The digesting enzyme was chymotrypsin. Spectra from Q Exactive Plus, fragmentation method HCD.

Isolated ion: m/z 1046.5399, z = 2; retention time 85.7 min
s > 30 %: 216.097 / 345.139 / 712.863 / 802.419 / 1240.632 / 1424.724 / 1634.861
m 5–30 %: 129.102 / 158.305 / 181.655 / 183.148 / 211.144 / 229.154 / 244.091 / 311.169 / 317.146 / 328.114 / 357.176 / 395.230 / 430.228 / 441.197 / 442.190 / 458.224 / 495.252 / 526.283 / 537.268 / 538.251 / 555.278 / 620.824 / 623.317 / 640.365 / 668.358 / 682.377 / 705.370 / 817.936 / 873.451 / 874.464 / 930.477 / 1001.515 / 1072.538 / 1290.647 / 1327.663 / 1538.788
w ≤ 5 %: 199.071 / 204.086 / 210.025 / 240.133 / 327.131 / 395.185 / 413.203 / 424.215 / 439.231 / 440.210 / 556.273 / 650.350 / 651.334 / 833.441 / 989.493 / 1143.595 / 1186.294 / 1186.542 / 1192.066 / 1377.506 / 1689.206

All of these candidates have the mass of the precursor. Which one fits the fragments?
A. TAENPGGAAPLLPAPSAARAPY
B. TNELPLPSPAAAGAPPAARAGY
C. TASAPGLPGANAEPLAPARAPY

B fits best.

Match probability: 99%
Peaks accounted for: 183.148 int(LP-CO), 199.071 b2-NH3+, 211.144 int(LP), 216.097 b2+, 240.133 int(PAA), 244.091 int(NE), 311.169 int(PAAA), 317.146 a3+, 327.131 b3-H2O+, 328.114 b3-NH3+, 345.139 b3+, 357.176 int(NEL), 395.230 int(PLPS), 424.215 int(PSPAA), 430.228 a4+, 439.231 int(PAAAGA), 440.210 b4-H2O+, 441.197 b4-NH3+, 458.224 b4+, 495.252 int(PSPAAA), 537.268 y5+, 538.251 b5-NH3+, 555.278 b5+, 620.824 y14++, 640.365 a6+, 650.350 b6-H2O+, 651.334 b6-NH3+, 668.358 b6+, 705.370 y7+, 712.863 y16++, 802.419 y8+, 817.936 y18++, 873.451 y9+, 874.464 y19++, 930.477 y10+, 1001.515 y11+, 1072.538 y12+, 1143.595 y13+, 1240.632 y14+, 1290.647 b14+, 1327.663 y15+, 1424.724 y16+, 1538.788 b17-NH3+, 1634.861 y18+